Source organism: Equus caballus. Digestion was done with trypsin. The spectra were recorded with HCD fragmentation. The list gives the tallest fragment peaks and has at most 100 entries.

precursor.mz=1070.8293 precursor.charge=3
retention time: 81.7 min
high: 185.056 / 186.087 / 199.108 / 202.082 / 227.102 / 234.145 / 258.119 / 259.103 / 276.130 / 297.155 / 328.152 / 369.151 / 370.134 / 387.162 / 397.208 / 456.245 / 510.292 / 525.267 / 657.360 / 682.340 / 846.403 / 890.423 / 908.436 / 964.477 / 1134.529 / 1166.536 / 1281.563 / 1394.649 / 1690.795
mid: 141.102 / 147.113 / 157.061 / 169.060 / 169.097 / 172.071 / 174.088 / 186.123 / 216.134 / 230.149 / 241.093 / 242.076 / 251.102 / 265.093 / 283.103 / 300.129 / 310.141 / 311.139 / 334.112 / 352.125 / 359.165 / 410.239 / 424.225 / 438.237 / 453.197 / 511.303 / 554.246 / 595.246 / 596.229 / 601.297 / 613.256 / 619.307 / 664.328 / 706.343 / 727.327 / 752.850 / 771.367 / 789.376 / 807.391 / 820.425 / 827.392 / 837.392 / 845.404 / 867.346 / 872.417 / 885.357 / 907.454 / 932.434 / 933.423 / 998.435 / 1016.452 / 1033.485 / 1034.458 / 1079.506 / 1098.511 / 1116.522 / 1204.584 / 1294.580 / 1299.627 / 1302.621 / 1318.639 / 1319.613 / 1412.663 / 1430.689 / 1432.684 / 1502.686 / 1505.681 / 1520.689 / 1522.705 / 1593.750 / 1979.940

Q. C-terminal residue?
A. Lysine (K).

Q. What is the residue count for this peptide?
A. 29 residues in total.

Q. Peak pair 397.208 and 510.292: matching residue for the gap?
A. Observed 113.084, residue mass 113.084, matched to leucine or isoleucine (L/I).

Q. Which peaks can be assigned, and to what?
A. y1 at 147.113; y2 at 234.145; y3 at 397.208; y3++ at 199.108; y4 at 510.292; y5 at 657.360; y6 at 820.425; y7 at 907.454; y8 at 964.477; y9 at 1079.506; y10 at 1166.536; y11 at 1281.563; y12 at 1394.649; y13 at 1522.705; y14 at 1593.750; y15 at 1690.795; y23++ at 1299.627; y25++ at 1412.663; b2 at 202.082; b3 at 259.103; b4 at 387.162; b6 at 613.256; b14 at 1520.689; y2-H2O at 216.134; y7-NH3 at 890.423; y13-NH3 at 1505.681; y13-H2O++ at 752.850; y15-NH3++ at 837.392; b2-NH3 at 185.056; b3-H2O at 241.093; b3-NH3 at 242.076; b4-H2O at 369.151; b4-NH3 at 370.134; b6-H2O at 595.246; b6-NH3 at 596.229; b14-H2O at 1502.686; a2 at 174.088; a4 at 359.165; internal PA-CO at 141.102; internal PA at 169.097; internal NG at 172.071; internal GQ at 186.087; internal PE at 227.102; internal TK at 230.149; internal YS at 251.102; internal PAQ at 297.155; internal NGQ at 300.129; internal PET-H2O at 310.141; internal YF at 311.139; internal PET at 328.152; internal PAQL at 410.239; internal YFL at 424.225; internal PEPE at 453.197; internal PETK at 456.245; internal PAQLD at 525.267; internal PEPET at 554.246; internal PETKY at 619.307; internal PEPETK at 682.340; internal PETKYS at 706.343

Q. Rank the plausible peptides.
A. SNGQPEPETKYSTTPAQLDSDGSYFLYSK
Estimated confidence: secure